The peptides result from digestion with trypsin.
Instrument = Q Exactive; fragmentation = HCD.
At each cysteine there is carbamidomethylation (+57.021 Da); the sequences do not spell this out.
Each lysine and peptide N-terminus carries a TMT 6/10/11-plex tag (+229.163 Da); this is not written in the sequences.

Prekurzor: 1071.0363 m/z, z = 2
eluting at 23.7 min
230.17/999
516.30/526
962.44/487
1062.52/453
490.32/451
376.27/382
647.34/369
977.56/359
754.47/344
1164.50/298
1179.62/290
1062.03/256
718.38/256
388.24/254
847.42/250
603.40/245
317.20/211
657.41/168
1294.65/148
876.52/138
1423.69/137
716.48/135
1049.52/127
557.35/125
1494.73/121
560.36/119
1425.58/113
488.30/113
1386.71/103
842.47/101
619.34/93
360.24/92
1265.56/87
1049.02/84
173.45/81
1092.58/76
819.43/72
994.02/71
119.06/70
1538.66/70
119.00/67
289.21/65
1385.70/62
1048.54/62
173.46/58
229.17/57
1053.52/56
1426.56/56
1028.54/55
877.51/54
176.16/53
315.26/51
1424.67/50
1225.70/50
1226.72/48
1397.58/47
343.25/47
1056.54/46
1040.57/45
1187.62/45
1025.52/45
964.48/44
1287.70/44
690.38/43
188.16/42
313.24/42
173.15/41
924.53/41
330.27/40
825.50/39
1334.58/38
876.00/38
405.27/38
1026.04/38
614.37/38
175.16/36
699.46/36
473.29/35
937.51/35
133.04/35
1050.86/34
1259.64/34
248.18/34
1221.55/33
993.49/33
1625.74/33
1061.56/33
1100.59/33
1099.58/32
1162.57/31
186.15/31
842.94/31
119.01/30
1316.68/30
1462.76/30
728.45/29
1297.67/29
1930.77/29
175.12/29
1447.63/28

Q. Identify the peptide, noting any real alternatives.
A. SAQMAEDSDTCLLNK (prob. 0.99)

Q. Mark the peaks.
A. 133.04 [Imm-C(cam)]; 230.17 [cleaved tag]; 289.21 [a1+]; 317.20 [b1+]; 360.24 [a2+]; 376.27 [y1+]; 388.24 [b2+]; 473.29 [y2-NH3+]; 488.30 [a3+]; 490.32 [y2+]; 516.30 [b3+]; 603.40 [y3+]; 619.34 [a4+]; 647.34 [b4+]; 690.38 [a5+]; 699.46 [y4-NH3+]; 716.48 [y4+]; 718.38 [b5+]; 819.43 [a6+]; 847.42 [b6+]; 876.52 [y5+]; 962.44 [b7+]; 977.56 [y6+]; 1062.03 [precursor-H2O++]; 1062.52 [precursor-NH3++]; 1092.58 [y7+]; 1164.50 [b9+]; 1179.62 [y8+]; 1265.56 [b10+]; 1294.65 [y9+]; 1397.58 [a11+]; 1423.69 [y10+]; 1425.58 [b11+]; 1494.73 [y11+]; 1538.66 [b12+]

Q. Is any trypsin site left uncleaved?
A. No.